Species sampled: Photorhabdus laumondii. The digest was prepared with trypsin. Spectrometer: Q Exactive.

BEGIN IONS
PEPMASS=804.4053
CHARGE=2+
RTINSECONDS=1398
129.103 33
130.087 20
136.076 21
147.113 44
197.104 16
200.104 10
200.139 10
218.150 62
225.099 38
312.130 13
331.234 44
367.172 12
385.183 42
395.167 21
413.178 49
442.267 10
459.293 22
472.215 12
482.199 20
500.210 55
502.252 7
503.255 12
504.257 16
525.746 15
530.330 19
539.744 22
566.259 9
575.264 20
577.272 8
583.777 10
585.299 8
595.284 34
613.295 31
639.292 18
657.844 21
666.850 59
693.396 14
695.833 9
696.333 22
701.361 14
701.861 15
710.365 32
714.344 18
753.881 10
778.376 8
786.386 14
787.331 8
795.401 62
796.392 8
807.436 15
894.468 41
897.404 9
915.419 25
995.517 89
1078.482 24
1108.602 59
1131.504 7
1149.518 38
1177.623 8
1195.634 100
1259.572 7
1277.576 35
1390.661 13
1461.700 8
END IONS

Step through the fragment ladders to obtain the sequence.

For precursor m/z 804.4053 and charge 2+: neutral mass 1606.796 Da.

In the y series, reading runs from the C-terminus and begins at water plus a proton (19.018):
y1 147.113: +128.095 = K
y2 218.150: +71.037 = A
y3 331.234: +113.084 = L/I
y4 459.293: +128.059 = Q
y5 530.330: +71.037 = A
y6 693.396: +163.066 = Y
y7 807.436: +114.040 = N
y8 894.468: +87.032 = S
y9 995.517: +101.049 = T
y10 1108.602: +113.085 = L/I
y11 1195.634: +87.032 = S
Going from the last y ion to the whole peptide (MH+): 412.17 = an unassigned stretch

The b series is read from the N-terminus and starts from a proton (1.007):
b ion 413.178: +412.171 = an unassigned stretch
b ion 500.210: +87.032 = S
b ion 613.295: +113.085 = L/I
b ion 714.344: +101.049 = T
b ion 915.419: +201.075 = a gap consistent with N + S
b ion 1078.482: +163.063 = Y
b ion 1149.518: +71.036 = A
b ion 1277.576: +128.058 = Q
b ion 1390.661: +113.085 = L/I
b ion 1461.700: +71.039 = A
Mass difference, last b ion to MH+ minus H2O: 128.09 = K

Combined: <412.171>SLTSNYAQLAK. These steps give only the mass of each gap. Read L as L or I.

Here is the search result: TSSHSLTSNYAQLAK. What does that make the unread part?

TSSH weighs 412.171, for the gap of 412.171.
The peptide's calculated mass is 1606.795 Da.

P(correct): 0.99
Peak annotations: 129.103 [y1-H2O], 130.087 [y1-NH3], 136.076 [imm. Y], 147.113 [y1], 197.104 [int SH-CO], 200.104 [int AQ], 200.139 [y2-H2O], 218.150 [y2], 225.099 [int SH], 312.130 [int SSH], 331.234 [y3], 385.183 [a4], 395.167 [b4-H2O], 413.178 [b4], 442.267 [y4-NH3], 459.293 [y4], 472.215 [a5], 482.199 [b5-H2O], 500.210 [b5], 530.330 [y5], 539.744 [b10^2], 566.259 [b11-H2O^2], 575.264 [b11^2], 585.299 [a6], 595.284 [b6-H2O], 613.295 [b6], 639.292 [b12^2], 657.844 [y12-H2O^2], 666.850 [y12^2], 693.396 [y6], 695.833 [b13^2], 696.333 [b7-H2O], 701.361 [y13-H2O^2], 701.861 [y13-H2O^2+i], 710.365 [y13^2], 714.344 [b7], 753.881 [y14^2], 795.401 [p-H2O^2], 807.436 [y7], 894.468 [y8], 897.404 [b9-H2O], 915.419 [b9], 995.517 [y9], 1078.482 [b10], 1108.602 [y10], 1131.504 [b11-H2O], 1149.518 [b11], 1177.623 [y11-H2O], 1195.634 [y11], 1259.572 [b12-H2O], 1277.576 [b12], 1390.661 [b13], 1461.700 [b14]